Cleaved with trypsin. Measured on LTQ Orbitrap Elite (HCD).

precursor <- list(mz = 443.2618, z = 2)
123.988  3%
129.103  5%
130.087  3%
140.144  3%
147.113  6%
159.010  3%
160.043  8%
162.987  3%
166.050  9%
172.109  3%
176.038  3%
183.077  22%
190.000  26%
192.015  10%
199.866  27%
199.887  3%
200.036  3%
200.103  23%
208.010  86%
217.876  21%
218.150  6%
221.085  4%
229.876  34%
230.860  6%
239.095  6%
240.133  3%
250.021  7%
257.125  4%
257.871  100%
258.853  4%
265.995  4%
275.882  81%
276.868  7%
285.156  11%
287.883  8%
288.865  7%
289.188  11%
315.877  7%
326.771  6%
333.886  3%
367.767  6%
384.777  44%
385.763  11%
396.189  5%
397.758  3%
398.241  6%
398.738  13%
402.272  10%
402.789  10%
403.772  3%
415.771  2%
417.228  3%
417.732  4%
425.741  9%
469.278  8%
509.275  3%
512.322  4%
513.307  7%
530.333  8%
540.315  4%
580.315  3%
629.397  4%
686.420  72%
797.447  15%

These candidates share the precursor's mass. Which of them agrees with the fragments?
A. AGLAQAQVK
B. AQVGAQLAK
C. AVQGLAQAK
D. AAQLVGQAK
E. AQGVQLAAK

Selected: E, AQGVQLAAK. Matched b and y ion counts: 1 for A, 5 for B, 5 for C, 3 for D and 9 for E.

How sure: 99%
Peak labels: y(7) at 686.420; b(2) at 200.103; b(2)-NH3 at 183.077; y(8)-NH3 at 797.447; y(3) at 289.188; int. QGV at 285.156; y(4) at 402.272; y(5) at 530.333; y(5)-NH3 at 513.307; y(2) at 218.150; y(1) at 147.113; int. GVQL at 398.241; y(1)-H2O at 129.103; b(3) at 257.125; y(6) at 629.397; y(1)-NH3 at 130.087; b(6)-NH3 at 580.315; a(2) at 172.109